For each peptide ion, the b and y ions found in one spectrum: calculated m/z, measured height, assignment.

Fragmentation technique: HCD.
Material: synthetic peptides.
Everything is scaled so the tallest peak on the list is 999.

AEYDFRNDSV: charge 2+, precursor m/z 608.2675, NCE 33
- [118.09,90] = y(1)
- [201.09,579] = b(2)
- [205.12,120] = y(2)
- [426.70,20] = y(7)^2
- [590.29,150] = y(5)
- [737.36,959] = y(6)
- [782.35,30] = b(6)
- [852.38,689] = y(7)
- [896.39,20] = b(7)
- [1011.42,150] = b(8)
- [1015.45,999] = y(8)
- [1098.45,70] = b(9)
- [1144.49,60] = y(9)

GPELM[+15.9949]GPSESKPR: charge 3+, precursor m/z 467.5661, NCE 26
- [155.08,440] = b(2)
- [175.12,20] = y(1)
- [244.15,150] = y(4)^2
- [272.17,190] = y(2)
- [284.12,450] = b(3)
- [308.67,10] = y(5)^2
- [352.19,20] = y(6)^2
- [397.21,90] = b(4)
- [400.27,50] = y(3)
- [400.72,160] = y(7)^2
- [429.23,799] = y(8)^2
- [487.30,200] = y(4)
- [502.75,999] = y(9)^2
- [544.24,90] = b(5)
- [559.29,859] = y(10)^2
- [601.27,40] = b(6)
- [616.34,80] = y(5)
- [623.81,739] = y(11)^2
- [672.33,20] = y(12)^2
- [703.37,80] = y(6)
- [800.43,80] = y(7)
- [857.45,210] = y(8)
- [914.39,20] = b(9)
- [1004.48,20] = y(9)

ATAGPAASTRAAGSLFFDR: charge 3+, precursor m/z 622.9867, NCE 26
- [173.09,170] = b(2)
- [175.12,30] = y(1)
- [301.15,100] = b(4)
- [437.21,20] = y(3)
- [478.25,10] = b(11)^2
- [542.28,100] = b(13)^2
- [584.28,40] = y(4)
- [620.83,30] = y(11)^2
- [664.34,210] = y(12)^2
- [699.86,220] = y(13)^2
- [735.38,130] = y(14)^2
- [783.90,719] = y(15)^2
- [784.40,609] = y(6)
- [812.42,759] = y(16)^2
- [841.42,30] = y(7)
- [847.93,999] = y(17)^2
- [898.46,30] = y(18)^2
- [912.46,20] = y(8)

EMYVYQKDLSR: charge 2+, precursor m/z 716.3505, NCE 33
- [175.12,80] = y(1)
- [261.09,460] = b(2)
- [262.15,50] = y(2)
- [373.71,20] = y(6)^2
- [375.24,250] = y(3)
- [424.15,270] = b(3)
- [455.24,150] = y(7)^2
- [490.26,170] = y(4)
- [504.78,110] = y(8)^2
- [523.22,50] = b(4)
- [586.31,210] = y(9)^2
- [618.36,270] = y(5)
- [651.83,50] = y(10)^2
- [746.42,380] = y(6)
- [909.48,999] = y(7)
- [1008.55,370] = y(8)
- [1171.61,250] = y(9)

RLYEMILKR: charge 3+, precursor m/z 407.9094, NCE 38
- [175.12,769] = y(1)
- [208.65,30] = y(3)^2
- [265.19,20] = y(4)^2
- [270.19,170] = b(2)
- [303.21,250] = y(2)
- [416.30,719] = y(3)
- [433.26,390] = b(3)
- [529.38,410] = y(4)
- [562.30,999] = b(4)
- [660.42,140] = y(5)
- [693.34,260] = b(5)
- [789.47,30] = y(6)
- [806.42,20] = b(6)

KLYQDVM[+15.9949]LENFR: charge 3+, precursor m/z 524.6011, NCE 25
- [175.12,40] = y(1)
- [242.19,40] = b(2)
- [267.16,20] = b(4)^2
- [322.19,60] = y(2)
- [324.67,90] = b(5)^2
- [339.68,90] = y(5)^2
- [374.21,130] = b(6)^2
- [405.25,60] = b(3)
- [413.20,350] = y(6)^2
- [436.23,390] = y(3)
- [447.72,310] = b(7)^2
- [462.73,110] = y(7)^2
- [504.27,20] = b(8)^2
- [520.25,30] = y(8)^2
- [533.31,60] = b(4)
- [565.27,699] = y(4)
- [584.28,30] = y(9)^2
- [648.34,809] = b(5)
- [665.81,40] = y(10)^2
- [678.36,999] = y(5)
- [747.40,609] = b(6)
- [825.39,490] = y(6)
- [894.44,250] = b(7)
- [924.46,10] = y(7)
- [1007.52,40] = b(8)
- [1039.49,20] = y(8)

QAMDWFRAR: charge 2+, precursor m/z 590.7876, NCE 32
- [175.12,290] = y(1)
- [200.10,110] = b(2)
- [246.16,70] = y(2)
- [368.21,999] = y(5)^2
- [402.26,30] = y(3)
- [425.72,50] = y(6)^2
- [446.17,40] = b(4)
- [491.24,70] = y(7)^2
- [526.76,70] = y(8)^2
- [549.33,50] = y(4)
- [735.40,160] = y(5)
- [850.43,50] = y(6)
- [981.47,110] = y(7)
- [1052.51,330] = y(8)

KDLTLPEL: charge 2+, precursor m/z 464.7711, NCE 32
- [132.10,280] = y(1)
- [261.14,40] = y(2)
- [358.20,999] = y(3)
- [458.26,330] = b(4)
- [471.28,100] = y(4)
- [571.34,150] = b(5)
- [668.40,30] = b(6)
- [797.44,70] = b(7)

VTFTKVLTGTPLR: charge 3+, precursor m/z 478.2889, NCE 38
- [175.12,300] = y(1)
- [193.13,80] = y(3)^2
- [201.12,210] = b(2)
- [288.20,50] = y(2)
- [385.26,370] = y(3)
- [449.24,10] = b(4)
- [486.30,70] = y(4)
- [492.81,50] = y(9)^2
- [543.32,460] = y(5)
- [577.33,80] = b(5)
- [644.37,659] = y(6)
- [676.40,50] = b(6)
- [757.46,999] = y(7)
- [856.53,739] = y(8)
- [984.62,190] = y(9)
- [1085.67,100] = y(10)

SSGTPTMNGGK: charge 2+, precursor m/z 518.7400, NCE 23
- [175.07,170] = b(2)
- [232.09,30] = b(3)
- [333.14,440] = b(4)
- [352.67,150] = y(7)^2
- [403.20,50] = y(8)^2
- [431.71,20] = y(9)^2
- [607.29,20] = y(6)
- [704.34,999] = y(7)
- [805.39,40] = y(8)
- [862.41,190] = y(9)

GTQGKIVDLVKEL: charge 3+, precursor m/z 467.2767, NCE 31
- [132.10,168] = y(1)
- [159.08,494] = b(2)
- [261.14,45] = y(2)
- [301.20,56] = y(5)^2
- [389.24,999] = y(3)
- [472.25,101] = b(5)
- [488.31,561] = y(4)
- [557.35,404] = y(10)^2
- [585.34,584] = b(6)
- [601.39,258] = y(5)
- [621.38,168] = y(11)^2
- [634.86,56] = b(12)^2
- [684.40,180] = b(7)
- [716.42,483] = y(6)
- [799.43,225] = b(8)
- [815.49,157] = y(7)
- [928.57,112] = y(8)

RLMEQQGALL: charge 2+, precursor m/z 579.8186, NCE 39
- [132.10,190] = y(1)
- [245.19,344] = y(2)
- [270.19,86] = b(2)
- [329.67,190] = b(5)^2
- [373.24,52] = y(4)
- [393.70,103] = b(6)^2
- [401.23,344] = b(3)
- [422.21,293] = b(7)^2
- [530.28,448] = b(4)
- [658.33,482] = b(5)
- [758.40,121] = y(7)
- [786.39,138] = b(6)
- [843.41,947] = b(7)
- [914.45,999] = b(8)
- [1027.54,103] = b(9)